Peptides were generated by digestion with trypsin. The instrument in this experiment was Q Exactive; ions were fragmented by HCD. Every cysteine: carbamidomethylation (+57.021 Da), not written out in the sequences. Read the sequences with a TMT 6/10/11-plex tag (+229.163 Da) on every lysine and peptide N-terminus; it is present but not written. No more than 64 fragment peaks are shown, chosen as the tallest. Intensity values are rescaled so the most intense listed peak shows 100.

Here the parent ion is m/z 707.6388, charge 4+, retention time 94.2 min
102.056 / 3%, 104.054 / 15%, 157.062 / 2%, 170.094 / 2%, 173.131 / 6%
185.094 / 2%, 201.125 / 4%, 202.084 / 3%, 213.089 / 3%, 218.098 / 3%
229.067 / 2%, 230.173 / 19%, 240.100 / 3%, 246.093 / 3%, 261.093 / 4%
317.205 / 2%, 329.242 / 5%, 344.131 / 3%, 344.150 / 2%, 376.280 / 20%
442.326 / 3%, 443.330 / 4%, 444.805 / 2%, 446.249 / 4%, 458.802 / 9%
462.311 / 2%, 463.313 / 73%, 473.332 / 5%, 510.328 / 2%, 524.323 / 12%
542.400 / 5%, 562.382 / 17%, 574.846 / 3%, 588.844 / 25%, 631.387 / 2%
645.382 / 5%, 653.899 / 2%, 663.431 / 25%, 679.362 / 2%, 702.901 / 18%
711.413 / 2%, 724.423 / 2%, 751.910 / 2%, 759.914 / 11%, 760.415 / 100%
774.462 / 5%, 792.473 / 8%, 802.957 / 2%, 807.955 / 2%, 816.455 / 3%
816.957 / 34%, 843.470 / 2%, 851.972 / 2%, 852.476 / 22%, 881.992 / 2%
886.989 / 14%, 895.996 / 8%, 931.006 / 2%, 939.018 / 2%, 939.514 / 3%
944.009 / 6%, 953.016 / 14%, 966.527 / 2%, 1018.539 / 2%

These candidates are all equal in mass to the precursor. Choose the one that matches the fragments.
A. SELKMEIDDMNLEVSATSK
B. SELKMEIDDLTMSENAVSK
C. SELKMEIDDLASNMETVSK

Option C: SELKMEIDDLASNMETVSK.

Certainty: 99%
Ions assigned:
102.056 → imm E
104.054 → imm M
173.131 → int. TV-CO
201.125 → int. TV
202.084 → int. SN
218.098 → int. NM-CO
230.173 → intact tag
246.093 → int. NM
261.093 → int. ME
317.205 → b1
344.150 → int. IDD
376.280 → y1
446.249 → b2
458.802 → b4^2+
463.313 → y2
524.323 → b5^2+
562.382 → y3
588.844 → b6^2+
645.382 → b7^2+
663.431 → y4
702.901 → b8^2+
760.415 → b9^2+
774.462 → y5-H2O
792.473 → y5
807.955 → b10-H2O^2+
816.957 → b10^2+
843.470 → b11-H2O^2+
852.476 → b11^2+
886.989 → b12-H2O^2+
895.996 → b12^2+
944.009 → b13-H2O^2+
953.016 → b13^2+
1018.539 → b14^2+